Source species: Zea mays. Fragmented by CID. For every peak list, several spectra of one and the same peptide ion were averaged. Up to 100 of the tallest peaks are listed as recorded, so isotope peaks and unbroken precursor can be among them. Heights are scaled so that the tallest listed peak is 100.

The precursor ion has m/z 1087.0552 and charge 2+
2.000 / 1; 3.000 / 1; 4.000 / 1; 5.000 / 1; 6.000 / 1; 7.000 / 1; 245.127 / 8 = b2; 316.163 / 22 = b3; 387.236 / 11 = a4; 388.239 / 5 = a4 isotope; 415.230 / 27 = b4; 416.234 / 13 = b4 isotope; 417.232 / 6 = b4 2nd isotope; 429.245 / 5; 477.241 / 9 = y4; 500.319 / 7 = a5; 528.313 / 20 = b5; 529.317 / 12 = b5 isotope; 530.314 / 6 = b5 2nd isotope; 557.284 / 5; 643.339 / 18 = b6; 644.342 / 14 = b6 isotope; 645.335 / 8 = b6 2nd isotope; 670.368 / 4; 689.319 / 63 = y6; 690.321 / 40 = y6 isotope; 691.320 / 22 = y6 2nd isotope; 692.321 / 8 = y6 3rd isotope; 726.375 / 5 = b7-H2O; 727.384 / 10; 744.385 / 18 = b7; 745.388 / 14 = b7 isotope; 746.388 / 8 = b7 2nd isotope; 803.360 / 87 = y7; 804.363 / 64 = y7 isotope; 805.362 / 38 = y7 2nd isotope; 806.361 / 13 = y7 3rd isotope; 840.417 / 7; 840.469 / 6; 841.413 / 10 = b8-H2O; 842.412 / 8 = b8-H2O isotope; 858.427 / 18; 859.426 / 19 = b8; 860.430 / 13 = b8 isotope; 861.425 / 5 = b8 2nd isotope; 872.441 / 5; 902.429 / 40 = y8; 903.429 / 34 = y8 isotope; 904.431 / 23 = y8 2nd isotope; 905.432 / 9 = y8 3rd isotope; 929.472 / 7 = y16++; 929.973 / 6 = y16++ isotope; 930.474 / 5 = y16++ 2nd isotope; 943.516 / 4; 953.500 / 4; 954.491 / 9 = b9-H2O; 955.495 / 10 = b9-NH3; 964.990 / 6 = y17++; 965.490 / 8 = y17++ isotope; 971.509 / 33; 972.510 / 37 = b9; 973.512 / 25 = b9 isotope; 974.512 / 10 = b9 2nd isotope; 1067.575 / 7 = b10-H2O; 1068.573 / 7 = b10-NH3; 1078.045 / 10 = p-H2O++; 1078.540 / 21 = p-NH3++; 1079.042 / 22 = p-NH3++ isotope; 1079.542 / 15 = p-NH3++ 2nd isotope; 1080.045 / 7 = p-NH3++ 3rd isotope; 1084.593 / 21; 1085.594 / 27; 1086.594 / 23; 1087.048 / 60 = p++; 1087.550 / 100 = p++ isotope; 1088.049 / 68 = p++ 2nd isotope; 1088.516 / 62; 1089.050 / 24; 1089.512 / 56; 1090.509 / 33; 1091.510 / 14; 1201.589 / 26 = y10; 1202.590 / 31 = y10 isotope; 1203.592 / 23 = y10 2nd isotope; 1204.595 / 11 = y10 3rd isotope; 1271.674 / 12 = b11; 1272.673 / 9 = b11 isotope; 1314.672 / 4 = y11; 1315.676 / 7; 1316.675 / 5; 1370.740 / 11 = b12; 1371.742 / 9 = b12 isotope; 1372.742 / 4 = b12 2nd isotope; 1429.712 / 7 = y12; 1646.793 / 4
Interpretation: MLAVLDTN(+0.98)ILWVNPDC(+57.02)GLK - 98%
Modified residues: deamidation on N8 and carbamidomethylation on C16; Elemental formula: C97H157N23O29S2; Theoretical neutral mass: 2172.0959 Da; Intensity explained: 77%